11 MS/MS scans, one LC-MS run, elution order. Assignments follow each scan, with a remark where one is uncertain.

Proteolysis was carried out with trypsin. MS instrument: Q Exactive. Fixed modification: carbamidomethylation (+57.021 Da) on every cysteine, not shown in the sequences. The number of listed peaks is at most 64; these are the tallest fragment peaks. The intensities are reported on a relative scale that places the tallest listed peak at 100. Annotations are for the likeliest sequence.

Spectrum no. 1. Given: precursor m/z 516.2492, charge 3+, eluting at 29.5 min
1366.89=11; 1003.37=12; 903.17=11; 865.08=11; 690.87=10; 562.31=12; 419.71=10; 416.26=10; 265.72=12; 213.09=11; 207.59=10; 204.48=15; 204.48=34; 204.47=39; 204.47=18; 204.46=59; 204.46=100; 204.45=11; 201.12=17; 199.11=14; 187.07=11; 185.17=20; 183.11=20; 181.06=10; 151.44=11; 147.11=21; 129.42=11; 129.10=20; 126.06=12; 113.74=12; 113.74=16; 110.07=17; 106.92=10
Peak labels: nothing assigned
Rank 1: not identified

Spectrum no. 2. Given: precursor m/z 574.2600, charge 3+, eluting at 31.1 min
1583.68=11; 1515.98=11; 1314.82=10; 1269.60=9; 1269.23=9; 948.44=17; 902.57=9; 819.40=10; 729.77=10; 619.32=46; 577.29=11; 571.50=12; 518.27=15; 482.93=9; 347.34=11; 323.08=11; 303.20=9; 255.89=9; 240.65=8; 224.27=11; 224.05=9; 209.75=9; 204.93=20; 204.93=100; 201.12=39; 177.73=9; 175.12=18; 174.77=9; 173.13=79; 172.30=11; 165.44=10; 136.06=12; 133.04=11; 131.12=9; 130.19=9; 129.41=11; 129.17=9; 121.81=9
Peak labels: nothing assigned
Rank 1: no reliable match

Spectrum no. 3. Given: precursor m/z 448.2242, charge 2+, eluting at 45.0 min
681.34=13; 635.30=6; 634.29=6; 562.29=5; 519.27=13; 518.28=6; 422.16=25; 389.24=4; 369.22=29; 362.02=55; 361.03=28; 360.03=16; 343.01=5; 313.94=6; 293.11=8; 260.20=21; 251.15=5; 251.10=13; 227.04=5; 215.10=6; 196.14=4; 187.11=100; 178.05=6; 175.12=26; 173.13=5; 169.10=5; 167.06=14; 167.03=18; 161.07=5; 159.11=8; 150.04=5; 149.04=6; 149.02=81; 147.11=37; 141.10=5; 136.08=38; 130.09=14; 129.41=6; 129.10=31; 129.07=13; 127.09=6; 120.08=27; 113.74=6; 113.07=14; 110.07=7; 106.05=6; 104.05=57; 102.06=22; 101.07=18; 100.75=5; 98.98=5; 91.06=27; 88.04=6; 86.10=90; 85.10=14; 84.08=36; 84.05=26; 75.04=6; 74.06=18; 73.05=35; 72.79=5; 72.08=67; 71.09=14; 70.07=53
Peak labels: 147.11 y1 +K | 260.20 y2 +I | 389.24 y3 +E | 518.28 y4 +E | 681.34 y5 +Y | 215.10 b2 +DV | 129.10 y1-H2O | 130.09 y1-NH3 | 88.04 a1 | 187.11 a2 | 422.16 internal-YEE | 72.08 V immonium | 84.05 E-H2O immonium | 84.08 K-NH3 immonium | 86.10 L/I immonium | 102.06 E immonium | 136.08 Y immonium
Rank 1: DVYEEIK - 80%

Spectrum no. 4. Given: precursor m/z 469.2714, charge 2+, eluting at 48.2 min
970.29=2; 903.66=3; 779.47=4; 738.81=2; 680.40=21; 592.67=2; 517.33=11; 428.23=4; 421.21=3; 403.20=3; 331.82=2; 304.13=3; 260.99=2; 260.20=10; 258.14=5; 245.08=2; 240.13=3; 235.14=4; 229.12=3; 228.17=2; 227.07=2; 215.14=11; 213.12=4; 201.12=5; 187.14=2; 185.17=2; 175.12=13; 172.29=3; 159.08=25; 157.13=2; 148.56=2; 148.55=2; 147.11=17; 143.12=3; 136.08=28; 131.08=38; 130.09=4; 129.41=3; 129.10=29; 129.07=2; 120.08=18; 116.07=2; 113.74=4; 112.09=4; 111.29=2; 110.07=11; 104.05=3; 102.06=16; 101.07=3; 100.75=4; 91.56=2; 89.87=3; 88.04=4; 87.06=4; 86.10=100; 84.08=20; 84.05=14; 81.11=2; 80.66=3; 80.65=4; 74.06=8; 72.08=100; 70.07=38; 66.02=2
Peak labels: 147.11 y1 +K | 260.20 y2 +L | 517.33 y5 +GTV | 680.40 y6 +Y | 779.47 y7 +V | 159.08 b2 +SA | 258.14 b3 +V | 421.21 b4 +Y | 129.10 y1-H2O | 130.09 y1-NH3 | 240.13 b3-H2O | 403.20 b4-H2O | 131.08 a2 | 201.12 internal-TV | 72.08 V immonium | 74.06 T immonium | 84.08 K-NH3 immonium | 86.10 L/I immonium | 136.08 Y immonium
Rank 1: SAVYGTVLK - 80%

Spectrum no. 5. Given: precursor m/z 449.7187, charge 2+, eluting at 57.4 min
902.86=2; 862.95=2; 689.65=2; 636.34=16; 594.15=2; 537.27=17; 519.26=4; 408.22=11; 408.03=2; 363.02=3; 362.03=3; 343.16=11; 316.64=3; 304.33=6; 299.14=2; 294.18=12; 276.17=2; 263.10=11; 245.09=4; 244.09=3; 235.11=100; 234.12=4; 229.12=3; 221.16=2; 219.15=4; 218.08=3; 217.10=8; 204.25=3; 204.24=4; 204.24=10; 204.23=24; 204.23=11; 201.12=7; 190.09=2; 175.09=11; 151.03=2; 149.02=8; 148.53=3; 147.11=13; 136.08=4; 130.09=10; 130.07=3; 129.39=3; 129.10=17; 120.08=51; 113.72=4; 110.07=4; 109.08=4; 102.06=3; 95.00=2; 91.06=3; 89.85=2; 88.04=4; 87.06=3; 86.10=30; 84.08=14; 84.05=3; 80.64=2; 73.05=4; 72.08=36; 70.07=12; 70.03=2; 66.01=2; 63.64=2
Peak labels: 147.11 y1 +K | 294.18 y2 +F | 408.22 y3 +N | 537.27 y4 +E | 636.34 y5 +V | 263.10 b2 +DF | 129.10 y1-H2O | 130.09 y1-NH3 | 276.17 y2-H2O | 519.26 y4-H2O | 245.09 b2-H2O | 88.04 a1 | 235.11 a2 | 201.12 internal-VE-CO | 229.12 internal-VE | 244.09 internal-EN | 343.16 internal-VEN | 72.08 V immonium | 84.05 E-H2O immonium | 84.08 K-NH3 immonium | 87.06 N immonium | 102.06 E immonium | 120.08 F immonium
Rank 1: DFVENFK - 90%
Elemental formula: C42H59N9O13

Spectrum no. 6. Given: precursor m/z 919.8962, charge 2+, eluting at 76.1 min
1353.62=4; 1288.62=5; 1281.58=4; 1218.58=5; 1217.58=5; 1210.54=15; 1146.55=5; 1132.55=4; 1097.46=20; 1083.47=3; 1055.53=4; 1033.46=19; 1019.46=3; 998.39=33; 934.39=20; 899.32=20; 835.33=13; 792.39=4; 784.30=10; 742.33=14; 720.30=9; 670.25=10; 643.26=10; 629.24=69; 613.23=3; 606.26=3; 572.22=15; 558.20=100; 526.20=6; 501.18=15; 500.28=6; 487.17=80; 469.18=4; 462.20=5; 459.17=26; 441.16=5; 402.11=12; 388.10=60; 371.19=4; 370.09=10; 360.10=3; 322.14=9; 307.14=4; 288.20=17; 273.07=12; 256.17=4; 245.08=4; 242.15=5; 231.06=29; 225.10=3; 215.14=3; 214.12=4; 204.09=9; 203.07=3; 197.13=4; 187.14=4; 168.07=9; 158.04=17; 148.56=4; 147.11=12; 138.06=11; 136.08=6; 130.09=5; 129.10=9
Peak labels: nothing assigned
Rank 1: none found

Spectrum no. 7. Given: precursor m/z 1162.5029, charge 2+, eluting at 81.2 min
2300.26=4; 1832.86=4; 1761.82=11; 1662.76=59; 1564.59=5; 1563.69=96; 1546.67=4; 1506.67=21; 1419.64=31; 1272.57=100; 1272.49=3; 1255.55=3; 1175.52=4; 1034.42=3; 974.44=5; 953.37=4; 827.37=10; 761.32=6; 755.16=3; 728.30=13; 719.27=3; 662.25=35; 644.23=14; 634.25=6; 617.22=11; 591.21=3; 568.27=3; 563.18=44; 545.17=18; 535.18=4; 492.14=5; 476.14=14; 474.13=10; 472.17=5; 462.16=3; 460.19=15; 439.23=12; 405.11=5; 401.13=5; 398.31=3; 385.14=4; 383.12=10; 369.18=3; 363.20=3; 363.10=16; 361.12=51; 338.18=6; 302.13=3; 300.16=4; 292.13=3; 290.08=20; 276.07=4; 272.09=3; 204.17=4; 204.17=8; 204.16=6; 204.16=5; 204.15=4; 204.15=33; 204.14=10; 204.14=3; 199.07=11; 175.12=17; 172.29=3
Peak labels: nothing assigned
Rank 1: not identified

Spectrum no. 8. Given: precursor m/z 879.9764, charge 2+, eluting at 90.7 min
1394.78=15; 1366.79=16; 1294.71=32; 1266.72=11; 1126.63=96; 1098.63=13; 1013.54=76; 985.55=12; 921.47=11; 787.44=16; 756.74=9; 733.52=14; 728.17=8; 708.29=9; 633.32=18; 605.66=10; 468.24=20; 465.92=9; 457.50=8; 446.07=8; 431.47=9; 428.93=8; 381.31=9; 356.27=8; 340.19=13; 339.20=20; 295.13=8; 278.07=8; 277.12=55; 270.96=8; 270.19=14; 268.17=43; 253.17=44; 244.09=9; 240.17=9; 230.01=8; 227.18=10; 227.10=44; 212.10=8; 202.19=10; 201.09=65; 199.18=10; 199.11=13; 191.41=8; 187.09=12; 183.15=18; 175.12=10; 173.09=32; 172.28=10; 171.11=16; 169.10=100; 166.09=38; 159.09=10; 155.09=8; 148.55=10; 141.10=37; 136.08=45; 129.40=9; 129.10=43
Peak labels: nothing assigned
Rank 1: none found

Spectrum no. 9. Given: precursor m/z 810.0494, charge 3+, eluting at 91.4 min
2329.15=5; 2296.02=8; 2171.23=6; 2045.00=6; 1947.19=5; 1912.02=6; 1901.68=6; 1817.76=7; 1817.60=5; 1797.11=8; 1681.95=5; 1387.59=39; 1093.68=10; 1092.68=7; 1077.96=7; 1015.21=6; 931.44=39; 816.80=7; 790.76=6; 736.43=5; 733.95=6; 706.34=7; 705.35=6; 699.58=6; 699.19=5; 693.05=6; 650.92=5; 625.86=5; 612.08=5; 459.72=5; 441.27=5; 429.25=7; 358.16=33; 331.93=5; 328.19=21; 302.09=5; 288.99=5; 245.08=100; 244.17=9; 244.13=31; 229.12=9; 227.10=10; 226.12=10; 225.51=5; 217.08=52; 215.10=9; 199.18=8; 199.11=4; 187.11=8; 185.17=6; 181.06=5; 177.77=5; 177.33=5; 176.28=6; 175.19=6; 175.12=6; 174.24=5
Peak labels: 175.12 y1 +R | 705.35 y5 | 931.44 y7 +PE | 1387.59 y11 | 245.08 b2 +DE | 358.16 b3 +I | 217.08 a2 | 187.11 internal-DV-CO | 199.11 internal-PE-CO | 215.10 internal-DV | 227.10 internal-PE | 229.12 internal-LD | 244.13 internal-DK | 328.19 internal-LDV | 441.27 internal-ILDV
Rank 1: DEILDVIDKPEDDPEWWSAR - 90%
Elemental formula: C108H158N26O38

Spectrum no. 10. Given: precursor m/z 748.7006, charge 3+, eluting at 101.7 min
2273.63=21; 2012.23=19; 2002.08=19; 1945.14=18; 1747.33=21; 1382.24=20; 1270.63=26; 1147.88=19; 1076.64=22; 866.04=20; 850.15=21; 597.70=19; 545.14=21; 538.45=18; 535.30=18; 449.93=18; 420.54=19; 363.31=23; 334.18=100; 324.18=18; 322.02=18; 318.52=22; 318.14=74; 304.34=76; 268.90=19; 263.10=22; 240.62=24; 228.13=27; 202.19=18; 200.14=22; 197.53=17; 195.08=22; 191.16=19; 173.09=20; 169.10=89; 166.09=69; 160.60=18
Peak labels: nothing assigned
Rank 1: no reliable match

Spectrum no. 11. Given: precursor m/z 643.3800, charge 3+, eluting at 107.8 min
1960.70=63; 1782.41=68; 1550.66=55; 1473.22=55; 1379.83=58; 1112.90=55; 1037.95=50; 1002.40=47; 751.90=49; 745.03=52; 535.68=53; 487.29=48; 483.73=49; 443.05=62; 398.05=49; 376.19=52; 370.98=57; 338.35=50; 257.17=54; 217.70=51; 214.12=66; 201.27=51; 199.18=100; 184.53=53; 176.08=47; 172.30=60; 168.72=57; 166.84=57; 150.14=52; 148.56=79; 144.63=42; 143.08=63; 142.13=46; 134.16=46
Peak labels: nothing assigned
Rank 1: unknown